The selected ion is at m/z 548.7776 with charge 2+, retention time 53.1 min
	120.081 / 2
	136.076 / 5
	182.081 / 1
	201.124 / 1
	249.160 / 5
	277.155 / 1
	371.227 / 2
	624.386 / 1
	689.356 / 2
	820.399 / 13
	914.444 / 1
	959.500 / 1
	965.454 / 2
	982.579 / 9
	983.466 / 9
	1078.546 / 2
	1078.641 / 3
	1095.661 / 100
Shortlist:
1) IYMQRASDL (confident)
Mods: none
Formula: C47H77N13O15S
Precursor error: +2.2 ppm
Intensity explained: 23%
Backbone bonds with an ion: 4 of 8
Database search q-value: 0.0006
Protein match: Tetratricopeptide repeat protein 19, mitochondrial (TTC19, Q6DKK2)
Location: 300-308
Protein's organism: Homo sapiens
Observed mass: 1095.541 Da
Order not shown by the fragments: Q4-D8
Peaks accounted for: 689.356 -> y6+; 820.399 -> y7+; 983.466 -> y8+; 277.155 -> b2+; 965.454 -> b8+; 249.160 -> a2+; 136.076 -> imm Y

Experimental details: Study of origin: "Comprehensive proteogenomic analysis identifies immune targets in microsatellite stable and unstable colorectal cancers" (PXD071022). The sample analysed here came from Homo sapiens. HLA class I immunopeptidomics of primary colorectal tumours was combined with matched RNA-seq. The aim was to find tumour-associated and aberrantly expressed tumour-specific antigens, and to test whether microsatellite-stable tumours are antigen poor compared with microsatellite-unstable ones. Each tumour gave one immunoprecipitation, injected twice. The sample: material: primary tumor tissue (large intestine); clinical group: colorectal adenocarcinoma; extract: HLA class I peptides (W6/32 immunoprecipitation). Sample preparation did not include digestion with a protease. Data were collected on Orbitrap Ascend.